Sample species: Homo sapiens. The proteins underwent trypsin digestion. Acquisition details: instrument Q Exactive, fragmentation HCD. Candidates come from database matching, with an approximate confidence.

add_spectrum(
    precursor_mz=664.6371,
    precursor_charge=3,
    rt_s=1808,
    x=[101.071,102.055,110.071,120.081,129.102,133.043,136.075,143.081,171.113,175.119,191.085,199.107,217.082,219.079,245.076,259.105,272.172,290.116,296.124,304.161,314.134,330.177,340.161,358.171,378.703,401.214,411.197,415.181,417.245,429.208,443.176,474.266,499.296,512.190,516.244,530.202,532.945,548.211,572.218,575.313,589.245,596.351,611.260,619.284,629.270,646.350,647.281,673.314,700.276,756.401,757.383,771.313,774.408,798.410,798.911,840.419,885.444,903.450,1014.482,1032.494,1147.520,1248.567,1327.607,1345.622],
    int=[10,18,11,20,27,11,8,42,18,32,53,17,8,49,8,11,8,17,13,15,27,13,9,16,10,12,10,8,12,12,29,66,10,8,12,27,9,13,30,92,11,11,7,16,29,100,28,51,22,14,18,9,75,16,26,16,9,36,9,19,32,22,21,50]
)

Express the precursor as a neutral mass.
The m/z less the proton mass (1.00728), all multiplied by 3, is 1990.889 Da.

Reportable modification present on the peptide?
No reportable modification.

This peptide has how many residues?
Peptide length = 20 residues.

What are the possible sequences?
SMASGGGVPTDEEQATGLER
Confidence: 0.99

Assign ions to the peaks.
y1 175.119 | y2 304.161 | y3 417.245 | y4 474.266 | y5 575.313 | y6 646.350 | y7 774.408 | y8 903.450 | y9 1032.494 | y10 1147.520 | y11 1248.567 | y12 1345.622 | y12^2+ 673.314 | b2 219.079 | b3 290.116 | b7 548.211 | b8 647.281 | y7-H2O 756.401 | y7-NH3 757.383 | y7-H2O^2+ 378.703 | y8-H2O 885.444 | y9-H2O 1014.482 | y12-H2O 1327.607 | b7-H2O 530.202 | b8-H2O 629.270 | a2 191.085 | a8 619.284 | internal GL 171.113 | internal PT 199.107 | internal TD 217.082 | internal DE 245.076 | internal SGGG 259.105 | internal PTD-H2O 296.124 | internal PTD 314.134 | internal QATG 358.171 | internal PTDE 443.176 | internal PTDEE 572.218 | internal PTDEEQ 700.276 | Q immonium 101.071 | E immonium 102.055